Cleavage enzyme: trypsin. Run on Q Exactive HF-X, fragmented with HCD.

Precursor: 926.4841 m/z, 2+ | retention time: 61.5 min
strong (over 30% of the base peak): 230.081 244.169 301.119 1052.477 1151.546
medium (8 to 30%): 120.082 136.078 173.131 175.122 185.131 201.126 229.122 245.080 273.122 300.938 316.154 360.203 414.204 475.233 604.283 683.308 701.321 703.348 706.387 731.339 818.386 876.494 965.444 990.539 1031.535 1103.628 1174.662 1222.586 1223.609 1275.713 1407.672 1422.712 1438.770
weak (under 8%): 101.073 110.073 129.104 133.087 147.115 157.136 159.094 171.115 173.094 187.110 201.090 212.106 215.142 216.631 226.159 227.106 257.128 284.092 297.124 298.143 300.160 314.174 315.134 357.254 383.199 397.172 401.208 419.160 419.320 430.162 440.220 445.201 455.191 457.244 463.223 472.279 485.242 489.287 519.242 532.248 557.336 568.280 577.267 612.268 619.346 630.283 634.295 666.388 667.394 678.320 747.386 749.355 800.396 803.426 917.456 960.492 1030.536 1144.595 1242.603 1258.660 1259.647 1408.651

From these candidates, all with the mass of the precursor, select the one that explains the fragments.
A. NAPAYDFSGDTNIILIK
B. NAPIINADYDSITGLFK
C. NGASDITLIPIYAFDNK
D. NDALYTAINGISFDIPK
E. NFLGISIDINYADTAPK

Option D.

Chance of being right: 90%
Peak annotations: 120.082: F immonium, 129.104: y1-H2O, 136.078: Y immonium, 147.115: y1, 157.136: internal AL-CO, 171.115: internal GI, 173.094: internal TA, 185.131: internal AL, 226.159: y2-H2O, 229.122: internal DI, 230.081: b2, 244.169: y2, 273.122: a3, 284.092: b3-NH3, 300.160: internal DAL, 301.119: b3, 357.254: y3, 414.204: b4, 463.223: internal DALY, 472.279: y4, 577.267: b5, 678.320: b6, 706.387: y6, 731.339: b7-H2O, 749.355: b7, 876.494: y8, 990.539: y9, 1103.628: y10, 1174.662: y11, 1275.713: y12, 1438.770: y13
Probably mixed in: SLDEGQAVSFDVEDGQR/2 at m/z 926.43, with 175.122: y1, 201.126: b2, 316.154: b3, 360.203: y3, 445.201: b4, 475.233: y4, 630.283: b6, 701.321: b7, 703.348: y6, 965.444: y8, 1052.477: y9, 1151.546: y10, 1222.586: y11, 1407.672: y13